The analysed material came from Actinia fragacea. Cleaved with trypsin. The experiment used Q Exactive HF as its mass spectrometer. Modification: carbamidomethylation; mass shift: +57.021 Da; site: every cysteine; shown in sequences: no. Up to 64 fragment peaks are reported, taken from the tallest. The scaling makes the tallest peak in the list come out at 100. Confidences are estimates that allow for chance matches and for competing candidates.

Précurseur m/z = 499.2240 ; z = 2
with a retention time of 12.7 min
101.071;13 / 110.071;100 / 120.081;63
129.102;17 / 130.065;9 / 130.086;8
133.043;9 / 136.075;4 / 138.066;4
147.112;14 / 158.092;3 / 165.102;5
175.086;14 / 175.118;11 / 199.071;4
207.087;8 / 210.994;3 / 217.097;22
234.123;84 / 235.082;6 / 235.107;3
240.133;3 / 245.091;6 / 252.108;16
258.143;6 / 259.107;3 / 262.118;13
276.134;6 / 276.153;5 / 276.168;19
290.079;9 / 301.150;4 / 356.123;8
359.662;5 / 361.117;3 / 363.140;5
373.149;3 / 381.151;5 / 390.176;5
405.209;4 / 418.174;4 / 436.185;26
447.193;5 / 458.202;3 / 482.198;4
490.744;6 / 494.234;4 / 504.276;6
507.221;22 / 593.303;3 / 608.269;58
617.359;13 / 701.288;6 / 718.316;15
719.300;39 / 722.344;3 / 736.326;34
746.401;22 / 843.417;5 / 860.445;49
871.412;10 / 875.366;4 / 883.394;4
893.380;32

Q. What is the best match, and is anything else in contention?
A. NFQTACEK
How sure: 99%

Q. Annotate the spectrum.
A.
a2 234.123
immonium F 120.081
y5 608.269
y6-NH3 719.300
y6 736.326
y3 436.185
y4 507.221
y1-H2O 129.102
y6-H2O 718.316
y1 147.112
b2 262.118
immonium Q 101.071
immonium C(cam) 133.043
int. CE 290.079
y1-NH3 130.086
b2-NH3 245.091
y2-H2O 258.143
int. FQ 276.134
b3 390.176
y2 276.153
y6-H2O²⁺ 359.662
y3-H2O 418.174
y7 883.394
int. QTA 301.150
int. ACE 361.117
b3-NH3 373.149
Another precursor seems to contribute: HNELVETR, 2+, precursor 499.26. Ions: y1 175.118, b2 252.108, y2 276.168, b3 381.151, y3 405.209, b4 494.234, y4 504.276, b5 593.303, y5 617.359, b6 722.344, y6 746.401, y7 860.445